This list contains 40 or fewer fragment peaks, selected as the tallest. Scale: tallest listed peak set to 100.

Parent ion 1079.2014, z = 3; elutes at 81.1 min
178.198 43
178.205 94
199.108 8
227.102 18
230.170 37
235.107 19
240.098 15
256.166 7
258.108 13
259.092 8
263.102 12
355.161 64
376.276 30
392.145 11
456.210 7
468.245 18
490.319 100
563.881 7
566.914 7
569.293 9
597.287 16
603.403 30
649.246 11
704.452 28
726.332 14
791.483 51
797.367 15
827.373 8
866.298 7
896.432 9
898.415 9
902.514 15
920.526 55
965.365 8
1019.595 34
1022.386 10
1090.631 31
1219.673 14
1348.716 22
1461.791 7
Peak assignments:
y1: 376.276
y2: 490.319
y3: 603.403
y4: 704.452
y5: 791.483
y6: 920.526
y7: 1019.595
y8: 1090.631
y9: 1219.673
y10: 1348.716
y11: 1461.791
b2: 263.102
b3: 392.145
b5: 649.246
b7: 866.298
b8: 965.365
b9: 1022.386
y6-H2O: 902.514
a2: 235.107
TP internal: 199.108
PE internal: 227.102
EQ-H2O internal: 240.098
VGV internal: 256.166
EQ internal: 258.108
EE internal: 259.092
PEQ internal: 355.161
TPEQ internal: 456.210
PEQI internal: 468.245
PEQIE internal: 597.287
PEQIEE internal: 726.332
intact tag: 230.170
Candidates:
- DFEQEC[Carbamidomethyl]GVGVVVTPEQIEEAVESTINK[TMT6plex] (prob. 99%)
Mods: carbamidomethylation on C6 and a TMT 6/10/11-plex tag on K27
Calculated monoisotopic mass: 3234.5805 Da
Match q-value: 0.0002
Neutral mass: 3234.582 Da
Order not shown by the fragments: D1-F2, Q4-E5, C6-G7, V10-Q16

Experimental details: The sample was taken from Mus musculus. Sample conditions: run type: fraction series; material: liver; genotype: Hlcs floxed; time: 24 h fasted; tmt mix: eGFP-injected control and iCre-injected Hlcs liver knockout; fraction: 18. Peptides were produced with trypsin as the protease. MS instrument: Orbitrap Fusion Lumos | fragmentation: HCD.